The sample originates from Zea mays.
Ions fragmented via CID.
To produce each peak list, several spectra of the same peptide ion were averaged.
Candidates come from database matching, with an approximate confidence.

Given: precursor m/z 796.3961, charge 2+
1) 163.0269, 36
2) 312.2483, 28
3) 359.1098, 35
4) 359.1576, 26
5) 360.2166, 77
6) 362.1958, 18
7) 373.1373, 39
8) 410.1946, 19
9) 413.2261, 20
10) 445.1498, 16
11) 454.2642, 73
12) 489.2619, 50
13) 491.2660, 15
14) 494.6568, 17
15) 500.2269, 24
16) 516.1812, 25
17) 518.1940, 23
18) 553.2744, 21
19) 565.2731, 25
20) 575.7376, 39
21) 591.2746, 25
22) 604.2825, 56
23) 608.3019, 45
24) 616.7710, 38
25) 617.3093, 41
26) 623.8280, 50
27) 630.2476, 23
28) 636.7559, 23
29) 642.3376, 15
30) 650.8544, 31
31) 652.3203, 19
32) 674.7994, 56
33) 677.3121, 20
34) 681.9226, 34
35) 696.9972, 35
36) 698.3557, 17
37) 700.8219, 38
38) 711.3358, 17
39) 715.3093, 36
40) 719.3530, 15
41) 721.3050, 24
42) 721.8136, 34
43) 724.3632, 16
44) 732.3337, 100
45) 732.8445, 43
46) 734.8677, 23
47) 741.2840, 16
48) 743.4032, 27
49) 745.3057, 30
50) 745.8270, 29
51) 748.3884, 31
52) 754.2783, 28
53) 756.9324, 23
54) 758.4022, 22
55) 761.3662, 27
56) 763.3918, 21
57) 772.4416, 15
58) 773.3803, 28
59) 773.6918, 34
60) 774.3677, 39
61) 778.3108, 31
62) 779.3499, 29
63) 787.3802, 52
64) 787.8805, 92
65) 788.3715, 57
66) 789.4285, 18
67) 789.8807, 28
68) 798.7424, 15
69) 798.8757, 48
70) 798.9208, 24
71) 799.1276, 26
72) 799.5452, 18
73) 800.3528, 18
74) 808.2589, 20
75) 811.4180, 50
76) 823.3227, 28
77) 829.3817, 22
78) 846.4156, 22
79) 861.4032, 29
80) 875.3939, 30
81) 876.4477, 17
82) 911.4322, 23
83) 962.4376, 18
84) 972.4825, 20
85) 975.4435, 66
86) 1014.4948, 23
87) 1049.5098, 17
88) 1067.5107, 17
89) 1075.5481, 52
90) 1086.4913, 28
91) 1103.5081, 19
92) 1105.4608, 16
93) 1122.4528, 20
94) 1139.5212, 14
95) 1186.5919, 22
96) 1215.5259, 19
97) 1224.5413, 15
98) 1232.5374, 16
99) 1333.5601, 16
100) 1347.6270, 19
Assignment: KPLDYEELN(+0.98)ENVK 0.99
Molecular formula: C70H110N16O26 | Monoisotopic mass: 1590.7777 Da | Backbone bonds with an ion: 8 of 12 | Order not fixed by the main ion series: P2-D4, N11-K13
Ions assigned: y3 360.2166; y4 489.2619; y5 604.2825; y7 846.4156; y8 975.4435; y12^2 732.3337; b4 454.2642; b5 617.3093; b7 875.3939; b9 1103.5081; b10 1232.5374; b10^2 616.7710; y7-NH3 829.3817; y11-H2O^2 674.7994; b9-NH3 1086.4913; b10-NH3 1215.5259; parent-H2O^2 787.3802; parent-NH3^2 787.8805; internal N(+0.98)EN 359.1098; y12^2 13C 732.8445; parent-NH3^2 13C 788.3715